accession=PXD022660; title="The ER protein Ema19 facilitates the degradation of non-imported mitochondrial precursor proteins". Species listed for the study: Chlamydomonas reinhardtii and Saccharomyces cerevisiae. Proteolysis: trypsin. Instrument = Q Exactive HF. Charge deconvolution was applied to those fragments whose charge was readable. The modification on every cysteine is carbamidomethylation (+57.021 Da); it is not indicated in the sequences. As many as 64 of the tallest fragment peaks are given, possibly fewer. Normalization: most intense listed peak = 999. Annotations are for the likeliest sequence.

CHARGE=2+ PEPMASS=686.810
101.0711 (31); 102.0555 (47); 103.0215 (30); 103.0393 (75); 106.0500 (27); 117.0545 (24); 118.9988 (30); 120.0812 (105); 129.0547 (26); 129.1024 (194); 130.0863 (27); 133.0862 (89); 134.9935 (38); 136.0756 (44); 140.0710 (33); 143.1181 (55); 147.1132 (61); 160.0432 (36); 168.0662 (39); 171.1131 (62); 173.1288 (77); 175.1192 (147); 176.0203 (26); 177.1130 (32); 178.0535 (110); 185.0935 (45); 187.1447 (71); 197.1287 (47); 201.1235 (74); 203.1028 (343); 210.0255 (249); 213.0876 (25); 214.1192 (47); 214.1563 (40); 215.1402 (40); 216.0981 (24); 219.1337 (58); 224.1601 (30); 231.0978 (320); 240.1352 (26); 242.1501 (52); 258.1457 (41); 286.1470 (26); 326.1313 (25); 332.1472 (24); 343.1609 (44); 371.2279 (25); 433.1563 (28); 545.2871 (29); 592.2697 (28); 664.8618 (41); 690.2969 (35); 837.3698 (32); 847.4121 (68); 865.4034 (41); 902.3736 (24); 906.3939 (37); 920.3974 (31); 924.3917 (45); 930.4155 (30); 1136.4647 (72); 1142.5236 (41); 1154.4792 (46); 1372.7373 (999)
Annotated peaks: immonium E at 102.06, y1+ at 106.05, immonium F at 120.08, y2-H2O+ at 201.12, a2+ at 203.10, b2-H2O+ at 213.09, y2+ at 219.13, b2+ at 231.10, b3+ at 332.15, internal ETSD at 433.16, b8-H2O+ at 902.37, b8+ at 920.40, b10-H2O+ at 1136.46, y10+ at 1142.52, b10+ at 1154.48
Proposed sequence: TETSDEKEFSIS - 80%
Precursor neutral mass: 1371.605 Da